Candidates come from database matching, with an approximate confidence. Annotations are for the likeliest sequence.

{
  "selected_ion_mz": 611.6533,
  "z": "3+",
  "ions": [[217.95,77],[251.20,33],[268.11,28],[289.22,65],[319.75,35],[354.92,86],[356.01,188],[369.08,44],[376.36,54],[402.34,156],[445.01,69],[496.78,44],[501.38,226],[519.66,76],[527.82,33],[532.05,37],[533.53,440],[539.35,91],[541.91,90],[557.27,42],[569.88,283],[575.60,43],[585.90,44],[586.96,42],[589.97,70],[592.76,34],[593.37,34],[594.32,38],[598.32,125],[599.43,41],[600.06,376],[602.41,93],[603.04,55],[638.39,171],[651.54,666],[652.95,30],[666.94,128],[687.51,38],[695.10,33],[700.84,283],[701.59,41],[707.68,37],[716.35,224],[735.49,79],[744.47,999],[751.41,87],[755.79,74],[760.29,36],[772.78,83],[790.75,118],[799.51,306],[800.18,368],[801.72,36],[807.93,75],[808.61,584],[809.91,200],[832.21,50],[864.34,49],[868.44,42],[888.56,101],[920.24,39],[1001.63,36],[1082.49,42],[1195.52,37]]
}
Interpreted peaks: 744.47 -> y(13)++; 651.54 -> y(11)++; 808.61 -> y(14)++; 799.51 -> y(14)-H2O++; 569.88 -> y(10)++; 700.84 -> y(12)++; 501.38 -> y(5); 716.35 -> b(12)++; 638.39 -> y(6); 402.34 -> y(4); 666.94 -> b(11)++; 598.32 -> b(10)++; 888.56 -> y(8); 539.35 -> y(14)+++; 541.91 -> b(9)++; 751.41 -> y(7); 772.78 -> b(13)++; 735.49 -> y(13)-H2O++; 217.95 -> b(2); 289.22 -> y(3); 376.36 -> y(7)++; 1082.49 -> b(9); 1195.52 -> b(10); 1001.63 -> y(9); 319.75 -> y(6)++; 251.20 -> y(5)++
Putative peptide: GC(+57.02)QSVYHLHLHVLGGR
Estimated confidence: confident
Next best: none found
Formula: C80H125N27O21S
Monoisotopic mass: 1831.9264 Da
Precursor mass error: +6.4 ppm
Backbone bonds with an ion: 12 of 15
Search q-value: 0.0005
Order taken from the database: G1-C2, G14-R16

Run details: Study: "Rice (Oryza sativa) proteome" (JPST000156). This sample is of Oryza sativa origin. Sample conditions: material: undifferentiated cultured cells; extract: tryptic digest; fraction: IEF fraction 5. Peptides were produced with trypsin as the protease. Instrument for these spectra: LTQ Orbitrap. Fragment tolerance: 0.5 m/z.